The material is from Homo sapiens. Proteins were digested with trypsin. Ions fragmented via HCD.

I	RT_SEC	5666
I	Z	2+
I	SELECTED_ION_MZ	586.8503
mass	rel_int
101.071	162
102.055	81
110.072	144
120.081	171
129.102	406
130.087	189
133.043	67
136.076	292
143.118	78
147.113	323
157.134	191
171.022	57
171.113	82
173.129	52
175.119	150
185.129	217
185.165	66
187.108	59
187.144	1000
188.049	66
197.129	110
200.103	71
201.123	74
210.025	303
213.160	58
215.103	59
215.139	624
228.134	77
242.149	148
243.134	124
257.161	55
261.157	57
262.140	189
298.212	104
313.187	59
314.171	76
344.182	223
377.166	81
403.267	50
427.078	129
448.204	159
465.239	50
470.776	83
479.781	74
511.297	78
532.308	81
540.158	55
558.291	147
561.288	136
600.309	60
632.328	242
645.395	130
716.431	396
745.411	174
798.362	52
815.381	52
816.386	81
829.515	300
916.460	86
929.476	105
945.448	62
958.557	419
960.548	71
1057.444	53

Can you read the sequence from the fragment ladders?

A precursor at m/z 586.8503 with charge 2+ means a neutral mass of 1171.686 Da.

y ladder (C-terminus first), start = water + proton (19.018):
y1 147.113: +128.095 = K
y3 403.267: +256.154 = a gap consistent with K + Q
y4 532.308: +129.041 = E
y5 645.395: +113.087 = L/I
y6 716.431: +71.036 = A
y7 829.515: +113.084 = L/I
y8 958.557: +129.042 = E
Step from the last y ion to MH+: 214.14 = a gap consistent with L/I + T

b-ion ladder, read starting at the N-terminus, from a single proton (1.007):
b2 215.139: +214.132 = a gap consistent with L/I + T
b3 344.182: +129.043 = E

The steps fix [gap 214.132]ELALE[gap 256.154]K, where a mass stands for residues that they leave open. Leu and Ile weigh the same, so both are written L.

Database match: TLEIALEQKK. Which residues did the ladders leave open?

Gap 214.132 -> TL (214.132)
Gap 256.154 -> QK (256.154)
Calculated mass 1171.681 Da; observed 1171.686 Da.

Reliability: 99%
Peaks accounted for:
y1+ 147.113
y3+ 403.267
y4+ 532.308
y5+ 645.395
y6+ 716.431
y7+ 829.515
y8+ 958.557
y8++ 479.781
b2+ 215.139
b3+ 344.182
y1-H2O+ 129.102
y1-NH3+ 130.087
y8-H2O++ 470.776
b2-H2O+ 197.129
a2+ 187.144
IA-CO internal 157.134
IA internal 185.129
LE internal 243.134
QK internal 257.161
IAL internal 298.212
EIA internal 314.171
Q immonium 101.071
E immonium 102.055